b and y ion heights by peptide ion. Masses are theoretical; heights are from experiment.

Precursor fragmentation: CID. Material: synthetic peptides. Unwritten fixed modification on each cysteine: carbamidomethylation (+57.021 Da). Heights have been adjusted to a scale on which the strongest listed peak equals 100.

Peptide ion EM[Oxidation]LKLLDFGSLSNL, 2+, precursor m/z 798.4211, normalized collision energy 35
246.145	6	y2+
277.085	3	b2+
333.177	14	y3+
390.169	6	b3+
446.261	12	y4+
503.768	3	b8++
518.264	5	b4+
532.278	3	b9++
533.293	6	y5+
575.794	5	b10++
590.314	42	y6+
603.840	6	y11++
631.348	22	b5+
632.336	22	b11++
660.382	15	y12++
675.852	43	b12++
732.874	100	b13++
733.900	97	y13++
737.383	85	y7+
744.432	65	b6+
852.410	69	y8+
859.459	55	b7+
965.494	38	y9+
1006.528	51	b8+
1063.549	15	b9+
1078.578	20	y10+
1150.581	17	b10+
1206.673	12	y11+
1263.665	34	b11+
1319.757	9	y12+
1350.697	20	b12+

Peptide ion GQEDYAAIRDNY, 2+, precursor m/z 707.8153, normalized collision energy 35
296.124	2	y2+
315.130	3	b3+
376.190	2	y6++
411.151	4	y3+
430.157	5	b4+
502.743	1	b9++
550.754	5	y9++
560.257	3	b10++
567.252	100	y4+
593.220	17	b5+
615.275	5	y10++
617.278	24	b11++
664.257	23	b6+
679.305	3	y11++
680.336	42	y5+
735.294	18	b7+
751.373	43	y6+
822.410	38	y7+
848.378	51	b8+
985.474	16	y8+
1004.480	19	b9+
1100.501	12	y9+
1119.506	7	b10+
1229.543	12	y10+

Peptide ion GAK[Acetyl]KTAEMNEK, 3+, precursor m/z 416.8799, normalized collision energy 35
129.066	6	b2+
147.113	1	y1+
261.123	1	y4++
264.661	1	b5++
299.171	11	b3+
300.179	4	b6++
361.163	2	y6++
364.701	3	b7++
390.198	5	y3+
427.266	2	b4+
475.734	17	y8++
487.242	2	b9++
521.239	15	y4+
528.314	1	b5+
551.763	15	b10++
560.787	100	y9++
596.306	1	y10++
599.351	2	b6+
650.281	11	y5+
721.319	3	y6+
728.394	1	b7+
822.366	2	y7+

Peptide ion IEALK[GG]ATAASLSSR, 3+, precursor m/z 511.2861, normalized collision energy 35
175.119	1	y1+
243.134	26	b2+
262.151	8	y2+
275.153	2	y5++
310.672	3	y6++
314.171	14	b3+
335.200	1	b5++
346.190	2	y7++
349.183	42	y3+
370.719	1	b6++
396.714	6	y8++
421.243	11	b7++
427.255	17	b4+
432.233	4	y9++
456.761	25	b8++
462.267	24	y4+
492.280	28	b9++
535.796	13	b10++
549.299	47	y5+
553.302	13	y10++
592.338	9	b11++
609.844	8	y11++
620.336	34	y6+
635.854	35	b12++
645.362	100	y12++
669.393	7	b5+
691.373	14	y7+
709.884	9	y13++
740.430	6	b6+
792.421	3	y8+
841.478	3	b7+
863.458	3	y9+
912.515	3	b8+
983.552	1	b9+

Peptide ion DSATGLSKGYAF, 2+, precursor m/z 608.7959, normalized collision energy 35
203.066	2	b2+
237.123	28	y2+
274.103	3	b3+
375.151	14	b4+
400.187	3	y3+
421.724	1	y8++
432.173	2	b5+
457.208	9	y4+
472.248	6	y9++
490.738	7	b10++
507.766	16	y10++
526.256	100	b11++
545.257	27	b6+
551.282	9	y11++
585.303	27	y5+
632.289	8	b7+
672.335	44	y6+
760.384	10	b8+
785.419	16	y7+
817.405	5	b9+
842.441	37	y8+
943.488	24	y9+
980.468	71	b10+
1014.525	3	y10+
1051.505	91	b11+

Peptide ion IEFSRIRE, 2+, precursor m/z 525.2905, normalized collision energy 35
243.134	16	b2+
287.177	3	y4++
304.162	3	y2+
330.693	5	y5++
373.713	1	b6++
390.202	1	b3+
404.227	100	y6++
417.246	10	y3+
451.764	37	b7++
468.749	10	y7++
633.336	8	b5+
660.379	4	y5+
746.420	4	b6+
807.447	3	y6+

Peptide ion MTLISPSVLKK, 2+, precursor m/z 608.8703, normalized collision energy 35
233.095	4	b2+
275.208	3	y2+
287.700	1	y5++
346.180	19	b3+
388.292	3	y3+
436.284	2	y8++
459.264	12	b4+
487.360	1	y4+
492.826	40	y9++
535.818	2	b10++
543.350	12	y10++
546.296	5	b5+
574.392	2	y5+
671.445	38	y6+
758.477	100	y7+
829.449	4	b8+
871.561	48	y8+
942.533	4	b9+
984.645	23	y9+
1070.628	5	b10+
1085.693	5	y10+

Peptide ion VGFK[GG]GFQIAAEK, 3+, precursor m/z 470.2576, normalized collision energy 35
147.113	2	y1+
157.097	3	b2+
266.160	7	y5++
273.655	6	b4++
276.155	4	y2+
304.166	5	b3+
330.190	11	y6++
347.193	19	y3+
375.700	32	b6++
403.724	10	y7++
418.230	66	y4+
432.235	20	y8++
439.730	84	b7++
496.272	25	b8++
531.314	100	y5+
546.303	11	b4+
553.304	6	y9++
567.309	5	b10++
603.325	10	b5+
626.838	27	y10++
631.830	4	b11++
655.349	29	y11++
659.372	37	y6+
750.393	16	b6+
863.462	4	y8+
878.452	10	b7+

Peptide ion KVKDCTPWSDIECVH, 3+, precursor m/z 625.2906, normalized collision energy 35
228.171	3	b2+
255.145	3	y2+
329.155	2	y5++
356.266	5	b3+
366.689	3	b6++
415.176	16	y3+
430.184	3	y7++
471.293	11	b4+
508.255	40	b8++
523.224	2	y8++
544.218	37	y4+
551.771	17	b9++
571.750	80	y9++
609.285	36	b10++
657.302	34	y5+
665.827	7	b11++
702.290	15	y11++
730.348	7	b12++
732.371	37	b6+
759.803	2	y12++
772.329	40	y6+
810.363	24	b13++
823.851	13	y13++
829.424	2	b7+
859.361	100	y7+
873.385	27	y14++
1015.503	5	b8+
1045.441	10	y8+
1102.535	1	b9+
1142.494	13	y9+